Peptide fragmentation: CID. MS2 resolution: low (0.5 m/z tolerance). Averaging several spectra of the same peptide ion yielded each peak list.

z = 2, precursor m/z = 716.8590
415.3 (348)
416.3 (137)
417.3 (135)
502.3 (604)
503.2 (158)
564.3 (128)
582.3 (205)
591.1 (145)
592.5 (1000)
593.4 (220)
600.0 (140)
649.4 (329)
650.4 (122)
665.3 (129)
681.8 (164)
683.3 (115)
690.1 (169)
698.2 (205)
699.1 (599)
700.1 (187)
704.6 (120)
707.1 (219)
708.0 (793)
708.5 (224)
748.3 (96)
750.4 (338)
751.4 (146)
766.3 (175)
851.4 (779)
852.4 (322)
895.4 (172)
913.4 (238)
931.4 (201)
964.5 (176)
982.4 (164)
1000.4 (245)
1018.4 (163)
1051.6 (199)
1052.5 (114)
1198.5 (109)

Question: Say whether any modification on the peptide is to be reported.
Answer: Modifications to report: none.

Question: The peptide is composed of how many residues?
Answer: 13 residues in total.

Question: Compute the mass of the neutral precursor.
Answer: Using (m/z − 1.00728) × 2, the mass is 1431.703 Da.

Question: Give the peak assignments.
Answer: [(708.0, "precursor-H2O(2+)"), (851.4, "y8"), (502.3, "y5"), (415.3, "y4"), (750.4, "y7"), (649.4, "y6"), (852.4, "y8 isotope"), (1000.4, "b9-H2O"), (913.4, "b8-H2O"), (582.3, "b5"), (931.4, "b8"), (1051.6, "y10"), (964.5, "y9"), (766.3, "b7-H2O"), (1018.4, "b9"), (503.2, "y5 isotope"), (751.4, "y7 isotope"), (600.0, "y11(2+)"), (416.3, "y4 isotope"), (665.3, "b6-H2O"), (564.3, "b5-H2O"), (650.4, "y6 isotope"), (683.3, "b6"), (1052.5, "y10 isotope"), (1198.5, "y11")]

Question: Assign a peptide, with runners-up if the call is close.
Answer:
- YAFSLTTFSPNGK	99%

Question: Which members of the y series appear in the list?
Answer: y4, y5, y6, y7, y8, y9, y10 and y11.

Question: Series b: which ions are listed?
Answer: b5, b6, b8 and b9.

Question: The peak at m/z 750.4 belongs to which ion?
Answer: What appears at m/z 750.4 is y7, namely the last 7 residues (TFSPNGK), charge 1+.

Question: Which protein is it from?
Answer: Probable proteasome subunit alpha type-2 (pre8, O94579), residues 5 to 17.